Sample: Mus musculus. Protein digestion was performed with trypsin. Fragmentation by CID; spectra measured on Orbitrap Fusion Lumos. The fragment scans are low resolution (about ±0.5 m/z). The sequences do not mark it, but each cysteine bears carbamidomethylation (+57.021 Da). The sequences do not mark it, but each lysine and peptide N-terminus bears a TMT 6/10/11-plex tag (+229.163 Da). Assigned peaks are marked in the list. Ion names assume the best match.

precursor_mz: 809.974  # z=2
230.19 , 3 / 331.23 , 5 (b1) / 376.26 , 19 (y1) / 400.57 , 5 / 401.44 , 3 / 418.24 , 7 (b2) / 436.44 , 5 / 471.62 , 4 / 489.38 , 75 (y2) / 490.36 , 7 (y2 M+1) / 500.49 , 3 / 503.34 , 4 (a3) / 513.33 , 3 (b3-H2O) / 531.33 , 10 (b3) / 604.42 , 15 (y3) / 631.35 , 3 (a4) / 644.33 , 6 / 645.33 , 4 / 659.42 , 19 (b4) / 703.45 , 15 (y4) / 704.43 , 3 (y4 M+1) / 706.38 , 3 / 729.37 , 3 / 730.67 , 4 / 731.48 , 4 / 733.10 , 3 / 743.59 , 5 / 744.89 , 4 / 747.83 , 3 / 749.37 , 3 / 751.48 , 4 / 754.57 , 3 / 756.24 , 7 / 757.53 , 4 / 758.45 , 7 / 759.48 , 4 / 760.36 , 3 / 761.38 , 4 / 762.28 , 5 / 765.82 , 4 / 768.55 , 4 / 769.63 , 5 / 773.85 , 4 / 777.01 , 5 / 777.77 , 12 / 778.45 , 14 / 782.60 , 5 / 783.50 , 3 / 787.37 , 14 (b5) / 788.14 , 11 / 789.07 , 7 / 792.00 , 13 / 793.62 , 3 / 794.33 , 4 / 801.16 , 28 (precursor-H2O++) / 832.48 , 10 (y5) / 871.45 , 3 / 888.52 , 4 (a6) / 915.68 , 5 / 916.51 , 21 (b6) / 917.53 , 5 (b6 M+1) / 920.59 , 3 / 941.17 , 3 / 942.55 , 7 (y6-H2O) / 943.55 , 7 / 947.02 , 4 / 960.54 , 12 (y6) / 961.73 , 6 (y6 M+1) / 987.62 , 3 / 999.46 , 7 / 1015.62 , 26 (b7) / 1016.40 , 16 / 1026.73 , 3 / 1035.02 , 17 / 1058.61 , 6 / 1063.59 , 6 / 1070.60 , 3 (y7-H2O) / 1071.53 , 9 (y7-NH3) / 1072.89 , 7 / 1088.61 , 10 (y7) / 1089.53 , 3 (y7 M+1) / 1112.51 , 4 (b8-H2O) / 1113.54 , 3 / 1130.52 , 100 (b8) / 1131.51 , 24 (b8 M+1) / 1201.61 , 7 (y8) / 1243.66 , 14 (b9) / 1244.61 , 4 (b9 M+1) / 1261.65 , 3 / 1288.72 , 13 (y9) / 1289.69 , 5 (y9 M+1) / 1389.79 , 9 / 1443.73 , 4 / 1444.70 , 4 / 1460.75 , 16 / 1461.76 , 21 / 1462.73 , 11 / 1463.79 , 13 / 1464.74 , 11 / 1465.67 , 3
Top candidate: TSLQQEVDIK
How sure: 99%
PTMs: only the fixed ones | Molecular formula: C65[13C]8H125N15[15N]2O23 | Calculated mass: 1617.9343 Da | Matched intensity: 57% | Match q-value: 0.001 | Source protein: Kinesin-like protein KIF3B (Kif3b, Q61771) | Protein positions: 528-537 | Measured neutral mass: 1617.933 Da | Termini: one end was not made by the enzyme